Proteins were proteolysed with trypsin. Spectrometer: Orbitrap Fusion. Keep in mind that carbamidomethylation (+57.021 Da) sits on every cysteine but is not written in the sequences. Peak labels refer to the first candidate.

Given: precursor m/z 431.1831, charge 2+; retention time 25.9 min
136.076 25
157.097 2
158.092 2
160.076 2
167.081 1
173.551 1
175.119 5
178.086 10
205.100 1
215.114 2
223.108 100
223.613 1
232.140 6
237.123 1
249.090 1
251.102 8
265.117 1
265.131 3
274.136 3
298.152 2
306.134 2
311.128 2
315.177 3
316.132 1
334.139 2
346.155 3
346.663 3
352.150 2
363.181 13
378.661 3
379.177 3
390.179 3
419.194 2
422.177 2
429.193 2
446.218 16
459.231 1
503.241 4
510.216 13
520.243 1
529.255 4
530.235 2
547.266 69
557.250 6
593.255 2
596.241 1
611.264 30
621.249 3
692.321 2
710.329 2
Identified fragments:
  223.11 a2
  547.27 y5-CH4SO
  611.26 y5
  136.08 immonium Y
  446.22 y4-CH4SO
  363.18 y3
  510.22 y4
  251.10 b2
  232.14 y2
  175.12 y1
  378.66 y6-H2O²⁺
  274.14 y5-CH4SO²⁺
  346.16 y3-NH3
  215.11 y2-NH3
  593.26 y5-H2O
  710.33 y6-CH4SO
  334.14 b3-H2O
  422.18 precursor-H2O²⁺
  352.15 b3
  306.13 y5²⁺
  158.09 y1-NH3
  237.12 internal YT-CO
  249.09 internal TM[Oxidation]
  265.12 internal YT
Possible identities: {"SYTM[Oxidation]MGR": 0.98}
Modifications: oxidation on M4; Molecular formula: C34H56N10O12S2; Calculated mass: 860.3521 Da; Precursor mass error: -0.5 ppm; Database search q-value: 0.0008; Taxon: Homo sapiens; Order taken from the database: S1-Y2